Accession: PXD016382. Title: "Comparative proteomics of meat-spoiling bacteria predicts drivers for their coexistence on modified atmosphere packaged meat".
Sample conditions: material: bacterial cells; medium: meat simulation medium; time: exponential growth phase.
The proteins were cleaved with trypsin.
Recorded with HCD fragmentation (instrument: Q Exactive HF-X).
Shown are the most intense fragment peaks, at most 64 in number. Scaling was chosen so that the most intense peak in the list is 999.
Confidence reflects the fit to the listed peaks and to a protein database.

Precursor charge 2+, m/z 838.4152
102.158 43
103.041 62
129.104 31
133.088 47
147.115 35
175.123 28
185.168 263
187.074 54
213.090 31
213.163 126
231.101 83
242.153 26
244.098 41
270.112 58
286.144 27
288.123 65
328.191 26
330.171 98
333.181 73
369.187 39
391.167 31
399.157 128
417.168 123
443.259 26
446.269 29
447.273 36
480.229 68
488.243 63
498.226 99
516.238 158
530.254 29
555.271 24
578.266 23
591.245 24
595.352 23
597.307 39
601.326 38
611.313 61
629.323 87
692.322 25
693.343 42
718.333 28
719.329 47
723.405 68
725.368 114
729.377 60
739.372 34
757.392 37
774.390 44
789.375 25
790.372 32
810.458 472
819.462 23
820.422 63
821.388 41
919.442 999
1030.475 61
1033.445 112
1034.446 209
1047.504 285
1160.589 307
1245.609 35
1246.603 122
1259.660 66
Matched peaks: 175.12 (y1), 185.17 (int VL-CO), 187.07 (b2), 213.09 (int ET-H2O), 213.16 (int VL), 231.10 (int ET), 242.15 (int LQ), 244.10 (int EN), 270.11 (b3-H2O), 288.12 (b3), 330.17 (int TEV), 399.16 (b4-H2O), 417.17 (b4), 443.26 (int TEVL), 480.23 (y4), 488.24 (a5), 498.23 (b5-H2O), 516.24 (b5), 601.33 (a6), 611.31 (b6-H2O), 629.32 (b6), 693.34 (y6), 739.37 (b7-H2O), 919.44 (y8), 1030.48 (y9-NH3), 1047.50 (y9), 1160.59 (y10), 1259.66 (y11)
Sequence: GETEVLQPENVSSMR 0.99
Modified residues: none
Calculated mass: 1674.7883 Da
Precursor mass error: +16.4 ppm
Explained intensity: 62%
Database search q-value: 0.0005
Taxon: Carnobacterium divergens
Precursor neutral mass: 1674.816 Da
Order taken from the database: G1-E2, P8-E9, N10-V11, S12-M14